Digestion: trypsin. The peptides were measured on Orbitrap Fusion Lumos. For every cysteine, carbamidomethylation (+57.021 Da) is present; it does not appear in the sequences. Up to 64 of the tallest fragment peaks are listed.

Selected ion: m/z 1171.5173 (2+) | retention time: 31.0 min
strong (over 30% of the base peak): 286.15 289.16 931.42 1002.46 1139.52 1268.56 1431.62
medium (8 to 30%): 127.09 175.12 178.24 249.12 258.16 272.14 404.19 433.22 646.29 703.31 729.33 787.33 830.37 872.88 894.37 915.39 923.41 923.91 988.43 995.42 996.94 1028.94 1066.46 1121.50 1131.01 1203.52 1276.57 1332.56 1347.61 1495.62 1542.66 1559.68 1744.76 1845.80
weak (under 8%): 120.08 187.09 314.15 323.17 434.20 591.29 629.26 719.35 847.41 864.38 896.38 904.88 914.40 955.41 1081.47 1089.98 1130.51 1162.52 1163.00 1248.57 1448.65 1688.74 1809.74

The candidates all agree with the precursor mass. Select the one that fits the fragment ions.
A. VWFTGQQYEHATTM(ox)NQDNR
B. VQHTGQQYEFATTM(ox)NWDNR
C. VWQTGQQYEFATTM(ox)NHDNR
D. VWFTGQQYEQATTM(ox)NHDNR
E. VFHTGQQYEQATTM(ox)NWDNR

(A)
Matched b and y ions per candidate: 22 for A, 3 for B, 6 for C, 15 for D and 3 for E.

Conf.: 0.99
Peak assignments: 120.08 = immonium F, 175.12 = y1, 249.12 = FT internal, 258.16 = a2, 272.14 = y2-NH3, 286.15 = b2, 289.16 = y2, 314.15 = GQQ internal, 404.19 = y3, 433.22 = b3, 434.20 = FTGQ internal, 591.29 = b5, 629.26 = y5-NH3, 646.29 = y5, 719.35 = b6, 729.33 = y6-CH4SO, 830.37 = b7-NH3, 847.41 = b7, 872.88 = y15-CH4SO(2+), 894.37 = y7, 896.38 = y15-NH3(2+), 904.88 = y15(2+), 923.41 = y16-CH4SO(2+), 923.91 = y16-CH4SO(2+) iso1, 931.42 = y8-CH4SO, 955.41 = y16(2+), 995.42 = y8, 996.94 = y17-CH4SO(2+), 1002.46 = y9-CH4SO, 1028.94 = y17(2+), 1066.46 = y9, 1121.50 = b9-H2O, 1139.52 = b9, 1162.52 = p-H2O(2+), 1163.00 = p-NH3(2+), 1203.52 = y10, 1268.56 = y11-CH4SO, 1276.57 = b10, 1332.56 = y11, 1347.61 = b11, 1431.62 = b12-NH3, 1448.65 = b12, 1495.62 = y12, 1559.68 = y13-CH4SO, 1744.76 = y15-CH4SO, 1845.80 = y16-CH4SO